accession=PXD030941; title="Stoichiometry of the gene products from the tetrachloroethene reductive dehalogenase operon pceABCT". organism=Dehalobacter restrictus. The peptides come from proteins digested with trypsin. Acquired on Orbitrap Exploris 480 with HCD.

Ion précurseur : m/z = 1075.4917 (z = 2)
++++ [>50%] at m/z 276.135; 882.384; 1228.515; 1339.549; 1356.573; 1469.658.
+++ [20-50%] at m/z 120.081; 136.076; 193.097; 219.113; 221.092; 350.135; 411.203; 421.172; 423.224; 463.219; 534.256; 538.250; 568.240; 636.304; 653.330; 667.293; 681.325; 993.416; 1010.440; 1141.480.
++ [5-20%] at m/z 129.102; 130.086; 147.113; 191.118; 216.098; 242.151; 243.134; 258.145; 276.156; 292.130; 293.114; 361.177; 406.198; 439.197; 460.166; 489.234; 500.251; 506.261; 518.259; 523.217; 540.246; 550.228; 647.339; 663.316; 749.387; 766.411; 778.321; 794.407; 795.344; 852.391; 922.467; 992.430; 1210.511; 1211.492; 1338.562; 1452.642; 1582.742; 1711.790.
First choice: FAGYELLQSMQSQEDFEK (0.99)
Molecular formula: C95H140N22O33S; Precursor error: +0.7 ppm; Explained intensity: 90%; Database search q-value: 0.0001; Species: Dehalobacter restrictus; Measured neutral mass: 2148.969 Da; Order not shown by the fragments: F1-A2
Fragment matches: {"immonium F": 120.08, "y1-H2O": 129.10, "y1-NH3": 130.09, "immonium Y": 136.08, "y1": 147.11, "a2": 191.12, "internal GY-CO": 193.10, "internal QS": 216.10, "b2": 219.11, "internal GY": 221.09, "internal LQ": 242.15, "internal EL": 243.13, "y2-H2O": 258.15, "b3": 276.14, "y2": 276.16, "internal AGY": 292.13, "internal YE": 293.11, "internal GYE": 350.14, "y3-NH3": 406.20, "a4": 411.20, "internal AGYE": 421.17, "y3": 423.22, "b4": 439.20, "internal SQED": 460.17, "internal GYEL": 463.22, "y4": 538.25, "a5": 540.25, "b5-H2O": 550.23, "b5": 568.24, "a6": 653.33, "b6-H2O": 663.32, "y5": 667.29, "b6": 681.33, "a7": 766.41, "y6-NH3": 778.32, "b7": 794.41, "y6": 795.34, "y7": 882.38, "b8": 922.47, "y8-H2O": 992.43, "y8-NH3": 993.42, "y8": 1010.44, "y9": 1141.48, "y10-H2O": 1210.51, "y10-NH3": 1211.49, "y10": 1228.52, "y11-H2O": 1338.56, "y11-NH3": 1339.55, "y11": 1356.57, "y12-NH3": 1452.64, "y12": 1469.66, "y13": 1582.74, "y14": 1711.79}